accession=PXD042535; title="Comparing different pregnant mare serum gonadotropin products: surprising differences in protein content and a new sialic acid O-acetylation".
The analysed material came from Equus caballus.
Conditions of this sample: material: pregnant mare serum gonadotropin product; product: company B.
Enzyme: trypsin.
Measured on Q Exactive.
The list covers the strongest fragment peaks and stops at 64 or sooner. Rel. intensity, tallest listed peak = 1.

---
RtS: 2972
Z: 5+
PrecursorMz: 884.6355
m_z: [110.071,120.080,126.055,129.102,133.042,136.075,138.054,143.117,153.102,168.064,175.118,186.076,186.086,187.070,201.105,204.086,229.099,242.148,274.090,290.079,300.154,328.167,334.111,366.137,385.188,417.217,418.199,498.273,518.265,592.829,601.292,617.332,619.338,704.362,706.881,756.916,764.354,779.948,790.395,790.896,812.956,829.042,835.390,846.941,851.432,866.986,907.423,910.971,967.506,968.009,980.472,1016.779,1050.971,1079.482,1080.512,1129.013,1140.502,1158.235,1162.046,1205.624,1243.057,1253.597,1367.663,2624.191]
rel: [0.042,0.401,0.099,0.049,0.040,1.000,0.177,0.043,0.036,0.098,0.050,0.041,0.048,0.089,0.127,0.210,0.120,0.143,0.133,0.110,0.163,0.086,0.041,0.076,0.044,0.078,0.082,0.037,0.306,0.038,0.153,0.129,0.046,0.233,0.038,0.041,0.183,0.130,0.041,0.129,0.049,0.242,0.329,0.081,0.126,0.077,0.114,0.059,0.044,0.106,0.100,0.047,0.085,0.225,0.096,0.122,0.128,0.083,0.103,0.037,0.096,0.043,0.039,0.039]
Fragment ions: 110.071 H immonium; 120.080 F immonium; 133.042 C(cam) immonium; 136.075 Y immonium; 175.118 y1; 242.148 internal ALG; 418.199 b7^2; 601.292 b5; 619.338 y5; 764.354 b6; 790.395 y12^2; 835.390 b7; 846.941 y13^2; 907.423 y7; 910.971 y14^2; 967.506 y15^2; 1080.512 b20^2; 1162.046 b21^2; 1205.624 y9
Best hit: RTDEVYALGAFDGLHTVEGQYYLQIC(+57.02)TLLK(+57.02)C(+57.02)QTTELR, probability 35%
Measured neutral mass: 4418.141 Da